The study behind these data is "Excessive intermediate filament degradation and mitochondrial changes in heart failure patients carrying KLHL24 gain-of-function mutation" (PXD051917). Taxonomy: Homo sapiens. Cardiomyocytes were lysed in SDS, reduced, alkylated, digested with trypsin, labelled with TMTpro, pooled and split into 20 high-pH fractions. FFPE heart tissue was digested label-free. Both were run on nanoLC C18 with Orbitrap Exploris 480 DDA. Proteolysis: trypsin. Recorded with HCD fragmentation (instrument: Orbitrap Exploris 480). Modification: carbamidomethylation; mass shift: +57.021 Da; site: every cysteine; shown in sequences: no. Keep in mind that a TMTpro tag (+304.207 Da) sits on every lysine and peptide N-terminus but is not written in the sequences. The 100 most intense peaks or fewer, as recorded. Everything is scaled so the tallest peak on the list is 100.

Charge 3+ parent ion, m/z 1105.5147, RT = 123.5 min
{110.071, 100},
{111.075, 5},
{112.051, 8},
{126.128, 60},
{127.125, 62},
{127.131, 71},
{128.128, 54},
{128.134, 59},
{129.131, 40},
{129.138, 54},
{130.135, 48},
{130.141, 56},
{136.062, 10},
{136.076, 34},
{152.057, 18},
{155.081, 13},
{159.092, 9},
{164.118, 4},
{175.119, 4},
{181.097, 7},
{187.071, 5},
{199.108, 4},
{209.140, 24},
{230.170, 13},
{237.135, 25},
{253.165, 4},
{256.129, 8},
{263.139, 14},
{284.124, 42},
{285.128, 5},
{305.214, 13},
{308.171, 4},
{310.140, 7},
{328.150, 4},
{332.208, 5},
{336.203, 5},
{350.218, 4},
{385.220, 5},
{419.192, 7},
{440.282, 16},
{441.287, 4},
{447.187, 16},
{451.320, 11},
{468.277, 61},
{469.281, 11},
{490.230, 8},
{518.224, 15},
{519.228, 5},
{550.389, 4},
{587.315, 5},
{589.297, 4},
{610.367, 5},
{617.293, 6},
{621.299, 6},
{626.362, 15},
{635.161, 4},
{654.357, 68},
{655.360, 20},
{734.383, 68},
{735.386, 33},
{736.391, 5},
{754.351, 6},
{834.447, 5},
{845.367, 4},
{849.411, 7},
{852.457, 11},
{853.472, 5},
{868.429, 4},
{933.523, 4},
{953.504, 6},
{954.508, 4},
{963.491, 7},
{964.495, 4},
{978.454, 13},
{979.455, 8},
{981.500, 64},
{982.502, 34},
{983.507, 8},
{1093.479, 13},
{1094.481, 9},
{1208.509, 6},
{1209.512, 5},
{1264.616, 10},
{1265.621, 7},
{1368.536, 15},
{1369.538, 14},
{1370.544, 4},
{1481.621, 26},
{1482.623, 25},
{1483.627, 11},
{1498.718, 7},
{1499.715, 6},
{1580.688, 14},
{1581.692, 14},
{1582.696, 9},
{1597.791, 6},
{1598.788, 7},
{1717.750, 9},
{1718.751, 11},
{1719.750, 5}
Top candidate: YWPTEPGEYAVHVICDDEDIRDSPF (near certain)
Theoretical neutral mass: 3313.5198 Da | From protein: Filamin-C (FLNC, Q14315) | Species: Homo sapiens | Cleavage: one end was not made by the enzyme
Peak annotations:
immonium H	110.071
immonium H iso1	111.075
reporter	126.128
reporter	127.125
reporter	127.131
reporter	128.128
reporter	128.134
reporter	129.131
reporter	129.138
reporter	130.135
reporter	130.141
immonium Y	136.076
int(PG)	155.081
immonium W	159.092
int(PT-H2O)	181.097
int(GE)	187.071
int(PT)	199.108
int(VH-CO)	209.140
int(VH)	237.135
y2	263.139
int(EPG)	284.124
int(EPG) iso1	285.128
intact tag	305.214
int(AVH)	308.171
int(PTE-H2O)	310.140
int(PTE)	328.150
int(VHV)	336.203
int(HVI)	350.218
int(DIR)	385.220
a1	440.282
a1 iso1	441.287
y4-H2O	447.187
b1	468.277
b1 iso1	469.281
int(PGEYA)	518.224
int(PGEYA) iso1	519.228
int(PGEYAV)	617.293
y5	621.299
a2	626.362
b2	654.357
b2 iso1	655.360
y6	734.383
y6 iso1	735.386
y6 iso2	736.391
b4-H2O	834.447
y7	849.411
b4	852.457
a5	953.504
a5 iso1	954.508
b5-H2O	963.491
b5-H2O iso1	964.495
y8	978.454
y8 iso1	979.455
b5	981.500
b5 iso1	982.502
b5 iso2	983.507
y9	1093.479
y9 iso1	1094.481
y10	1208.509
y10 iso1	1209.512
b8	1264.616
b8 iso1	1265.621
y11	1368.536
y11 iso1	1369.538
y11 iso2	1370.544
y12	1481.621
y12 iso1	1482.623
y12 iso2	1483.627
b10	1498.718
b10 iso1	1499.715
y13	1580.688
y13 iso1	1581.692
y13 iso2	1582.696
b11	1597.791
b11 iso1	1598.788
y14	1717.750
y14 iso1	1718.751
y14 iso2	1719.750